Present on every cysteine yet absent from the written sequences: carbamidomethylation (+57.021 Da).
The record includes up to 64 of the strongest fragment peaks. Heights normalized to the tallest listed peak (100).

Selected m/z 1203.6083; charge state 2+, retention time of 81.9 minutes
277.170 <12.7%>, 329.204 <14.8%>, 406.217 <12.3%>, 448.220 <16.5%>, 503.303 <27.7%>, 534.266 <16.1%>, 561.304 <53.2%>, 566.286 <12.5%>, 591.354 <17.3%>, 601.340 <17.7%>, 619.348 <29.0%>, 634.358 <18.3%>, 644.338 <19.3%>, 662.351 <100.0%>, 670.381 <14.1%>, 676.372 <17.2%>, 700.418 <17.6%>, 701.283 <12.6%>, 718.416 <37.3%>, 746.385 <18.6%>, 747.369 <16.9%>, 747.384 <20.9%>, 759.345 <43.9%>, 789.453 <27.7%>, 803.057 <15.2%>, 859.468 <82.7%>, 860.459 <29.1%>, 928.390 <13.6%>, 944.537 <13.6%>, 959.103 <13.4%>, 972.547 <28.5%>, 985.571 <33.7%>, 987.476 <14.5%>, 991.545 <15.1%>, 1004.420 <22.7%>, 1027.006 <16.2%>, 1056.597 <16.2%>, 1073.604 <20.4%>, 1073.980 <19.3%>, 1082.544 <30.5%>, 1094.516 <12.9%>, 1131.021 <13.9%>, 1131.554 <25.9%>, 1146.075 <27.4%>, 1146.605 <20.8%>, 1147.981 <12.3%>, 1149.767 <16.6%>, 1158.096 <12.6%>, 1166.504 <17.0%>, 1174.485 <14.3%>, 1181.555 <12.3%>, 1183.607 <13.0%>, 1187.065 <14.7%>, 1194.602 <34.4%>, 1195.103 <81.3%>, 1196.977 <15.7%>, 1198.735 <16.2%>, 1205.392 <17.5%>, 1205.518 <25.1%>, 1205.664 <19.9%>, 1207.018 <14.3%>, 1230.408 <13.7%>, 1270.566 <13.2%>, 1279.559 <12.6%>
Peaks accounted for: 406.217 = y3 +CVK | 759.345 = y6 +HTD | 1279.559 = y10 | 1146.075 = y20(2+) | 448.220 = b4 | 561.304 = b5 +L | 662.351 = b6 +T | 985.571 = b9 +PLL | 1056.597 = b10 +A | 644.338 = b6-H2O | 634.358 = a6 | 1194.602 = precursor-H2O(2+) | 1195.103 = precursor-NH3(2+)
Proposed sequence: DKFGLTPLLAAIYEDHTDCVK (prob. 0.90)
Modifications: only the fixed ones
Elemental formula: C108H168N26O34S
Precursor mass error: +3.5 ppm
Neutral mass: 2405.202 Da

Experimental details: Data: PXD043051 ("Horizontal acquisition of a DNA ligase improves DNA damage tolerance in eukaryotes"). The sample under study is from Adineta vaga. Experimental condition: material: whole animal soluble protein extract. Digestion enzyme: trypsin. Instrument for these spectra: timsTOF Pro.